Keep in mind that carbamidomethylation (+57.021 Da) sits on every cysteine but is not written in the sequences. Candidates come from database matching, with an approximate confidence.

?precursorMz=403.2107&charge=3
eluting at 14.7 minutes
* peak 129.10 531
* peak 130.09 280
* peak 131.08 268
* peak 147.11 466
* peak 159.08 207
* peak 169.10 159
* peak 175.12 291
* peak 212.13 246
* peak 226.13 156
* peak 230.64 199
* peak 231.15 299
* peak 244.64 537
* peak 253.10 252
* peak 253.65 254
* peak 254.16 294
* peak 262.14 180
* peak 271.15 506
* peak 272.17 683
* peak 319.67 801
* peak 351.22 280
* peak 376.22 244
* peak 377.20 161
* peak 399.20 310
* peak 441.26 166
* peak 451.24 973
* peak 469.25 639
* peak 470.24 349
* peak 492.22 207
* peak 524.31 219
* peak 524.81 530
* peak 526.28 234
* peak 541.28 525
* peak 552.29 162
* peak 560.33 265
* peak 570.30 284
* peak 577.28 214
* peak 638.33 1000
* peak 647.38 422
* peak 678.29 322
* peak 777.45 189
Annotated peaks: 638.33: y6, 451.24: b4-H2O, 319.67: y6²⁺, 469.25: b4, 129.10: y1-H2O, 541.28: y5, 271.15: b2, 147.11: y1, 470.24: y4, 399.20: y3, 570.30: b5, 130.09: y1-NH3, 253.10: internal HD, 492.22: internal PAAHD, 262.14: y2, 441.26: a4, 552.29: b5-H2O, 377.20: internal PAAH, 169.10: internal AP, 226.13: b4-H2O²⁺
Likeliest peptide: (carb)-RAPTTPAAHDK, 85%
Mods: carbamylation on the N-terminus
Formula: C50H82N18O17
Mass error: -0.2 ppm
Explained intensity: 57%
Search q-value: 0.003
Organism: Trichoplusia ni
Precursor neutral mass: 1206.610 Da
Residues the ladder does not order: R1-A2, P3-T4

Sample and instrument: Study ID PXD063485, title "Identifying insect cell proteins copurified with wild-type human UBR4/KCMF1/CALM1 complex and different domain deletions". The sample originates from Trichoplusia ni. Conditions of this sample: strain: High Five cells; material: purified recombinant human UBR4/KCMF1/CALM1 complex with copurified insect proteins; extract: HisTrap affinity and size-exclusion purification. Cleavage enzyme: trypsin. The fragmentation method was HCD, and the measurements were made on Orbitrap Exploris 480.